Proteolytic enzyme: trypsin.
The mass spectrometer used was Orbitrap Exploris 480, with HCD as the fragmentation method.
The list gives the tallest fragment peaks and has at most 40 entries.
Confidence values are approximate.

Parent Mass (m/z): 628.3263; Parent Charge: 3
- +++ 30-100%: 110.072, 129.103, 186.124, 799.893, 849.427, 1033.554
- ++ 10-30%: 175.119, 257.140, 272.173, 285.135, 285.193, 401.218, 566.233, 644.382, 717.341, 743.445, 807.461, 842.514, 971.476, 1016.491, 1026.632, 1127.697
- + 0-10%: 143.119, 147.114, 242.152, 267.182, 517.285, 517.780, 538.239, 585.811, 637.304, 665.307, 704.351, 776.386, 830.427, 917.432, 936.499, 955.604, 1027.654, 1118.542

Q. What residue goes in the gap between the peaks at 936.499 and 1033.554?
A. Observed difference: 97.055. Matching residue: proline (P). Residue mass: 97.053.

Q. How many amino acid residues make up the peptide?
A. It contains 17 residues.

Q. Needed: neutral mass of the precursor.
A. The calculation (m/z − 1.00728) × 3 returns 1881.957 Da.

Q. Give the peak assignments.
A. 110.072: imm. H | 175.119: y1 | 186.124: b2 | 267.182: b3-H2O | 285.193: b3 | 517.285: y8++ | 585.811: y9++ | 799.893: y14++ | 807.461: y6 | 849.427: y15++ | 936.499: y7 | 1033.554: y8

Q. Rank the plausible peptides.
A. GKVGANDAHPEYVAWLR [0.99]